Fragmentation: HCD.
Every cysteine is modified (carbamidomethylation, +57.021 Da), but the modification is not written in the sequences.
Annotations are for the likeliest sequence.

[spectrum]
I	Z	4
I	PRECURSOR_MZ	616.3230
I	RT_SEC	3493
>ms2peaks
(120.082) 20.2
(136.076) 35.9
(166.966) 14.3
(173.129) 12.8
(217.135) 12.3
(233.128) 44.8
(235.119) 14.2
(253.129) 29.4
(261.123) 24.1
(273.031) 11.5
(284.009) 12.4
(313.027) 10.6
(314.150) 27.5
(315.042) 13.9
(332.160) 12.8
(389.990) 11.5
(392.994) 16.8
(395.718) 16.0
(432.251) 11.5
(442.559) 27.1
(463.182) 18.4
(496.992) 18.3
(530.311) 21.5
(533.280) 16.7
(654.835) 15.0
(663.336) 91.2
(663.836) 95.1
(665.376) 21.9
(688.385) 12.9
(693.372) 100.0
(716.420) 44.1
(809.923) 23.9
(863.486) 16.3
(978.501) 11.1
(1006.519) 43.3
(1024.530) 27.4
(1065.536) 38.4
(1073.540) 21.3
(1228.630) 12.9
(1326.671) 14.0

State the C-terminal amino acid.
Histidine, symbol H.

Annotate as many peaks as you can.
253.13 is y2 | 716.42 is y6 | 863.49 is y7 | 432.25 is y7++ | 978.50 is y8 | 1065.54 is y9 | 533.28 is y9++ | 1228.63 is y10 | 663.34 is y11++ | 442.56 is y11+++ | 530.31 is b4 | 693.37 is b5 | 395.72 is b6++ | 1024.53 is b8 | 235.12 is y2-H2O | 1006.52 is b8-H2O | 665.38 is a5 | 233.13 is YP-CO internal | 261.12 is YP internal | 314.15 is PFS-H2O internal | 332.16 is PFS internal | 463.18 is PYSD internal | 120.08 is imm. F | 136.08 is imm. Y | 663.84 is y11++ isotope

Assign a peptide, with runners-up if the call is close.
YRPLYPFSLPYSDFPRPLPH
Confidence: 99%

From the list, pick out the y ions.
y2, y6, y7, y8, y9, y10 and y11.

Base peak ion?
The signal at m/z 693.372 corresponds to b5, namely the first 5 residues (YRPLY), charge 1+.

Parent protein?
Large ribosomal subunit protein uL4m (MRPL4, Q9BYD3), residues 280 to 299.

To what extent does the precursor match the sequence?
Referenced to the computed m/z of 616.3218, the error is +1.9 ppm.